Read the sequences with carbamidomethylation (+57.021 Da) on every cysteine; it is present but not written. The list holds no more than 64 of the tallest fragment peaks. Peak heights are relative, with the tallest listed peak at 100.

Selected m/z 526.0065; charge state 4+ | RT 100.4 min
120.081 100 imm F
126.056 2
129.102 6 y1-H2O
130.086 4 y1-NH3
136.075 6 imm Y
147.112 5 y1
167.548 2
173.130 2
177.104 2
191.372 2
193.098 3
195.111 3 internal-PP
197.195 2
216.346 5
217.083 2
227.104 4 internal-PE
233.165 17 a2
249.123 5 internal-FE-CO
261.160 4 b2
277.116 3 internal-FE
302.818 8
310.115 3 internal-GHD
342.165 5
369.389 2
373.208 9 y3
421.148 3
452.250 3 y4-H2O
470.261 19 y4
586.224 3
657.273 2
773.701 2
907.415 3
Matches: {"FLFEGHDVHIDGYTPPEK": "about even"}
Measured neutral mass: 2099.997 Da

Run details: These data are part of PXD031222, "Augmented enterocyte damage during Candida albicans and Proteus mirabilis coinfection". The study's record names Candida albicans and Proteus mirabilis HI4320. Experimental condition: strain: HI4320; medium: KBM cell culture medium; treatment: none (unconditioned medium); time: 5 h. Digested with trypsin. MS used: Q Exactive HF.